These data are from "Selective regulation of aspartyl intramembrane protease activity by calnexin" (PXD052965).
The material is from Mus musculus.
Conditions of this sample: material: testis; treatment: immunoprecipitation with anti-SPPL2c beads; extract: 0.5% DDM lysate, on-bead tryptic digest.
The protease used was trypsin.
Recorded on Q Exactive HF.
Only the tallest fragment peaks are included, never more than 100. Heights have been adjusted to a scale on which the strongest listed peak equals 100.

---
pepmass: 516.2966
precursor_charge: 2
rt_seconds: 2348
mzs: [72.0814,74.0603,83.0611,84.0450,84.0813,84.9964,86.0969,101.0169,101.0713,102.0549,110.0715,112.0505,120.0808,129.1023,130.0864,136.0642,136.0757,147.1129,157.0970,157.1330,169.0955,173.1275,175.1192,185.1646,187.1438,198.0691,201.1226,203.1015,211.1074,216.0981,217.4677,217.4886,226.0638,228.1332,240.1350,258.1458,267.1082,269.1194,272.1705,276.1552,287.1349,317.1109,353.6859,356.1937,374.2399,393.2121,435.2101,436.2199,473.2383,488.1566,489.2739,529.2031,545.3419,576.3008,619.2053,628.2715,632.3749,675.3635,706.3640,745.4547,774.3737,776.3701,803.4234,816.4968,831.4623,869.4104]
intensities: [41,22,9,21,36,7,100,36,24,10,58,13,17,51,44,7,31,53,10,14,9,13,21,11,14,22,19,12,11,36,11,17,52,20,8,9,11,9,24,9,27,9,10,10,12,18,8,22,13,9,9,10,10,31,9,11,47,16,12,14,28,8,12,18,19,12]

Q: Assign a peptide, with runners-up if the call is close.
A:
- TNAISEIKR - 99%

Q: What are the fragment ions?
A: [(86.0969, "imm(L/I)"), (632.3749, "y5"), (216.0981, "b2"), (84.0813, "imm(K-NH3)"), (287.1349, "b3"), (74.0603, "a1"), (84.0450, "imm(E-H2O)"), (175.1192, "y1"), (816.4968, "y7"), (745.4547, "y6"), (545.3419, "y4"), (102.0549, "imm(E)")]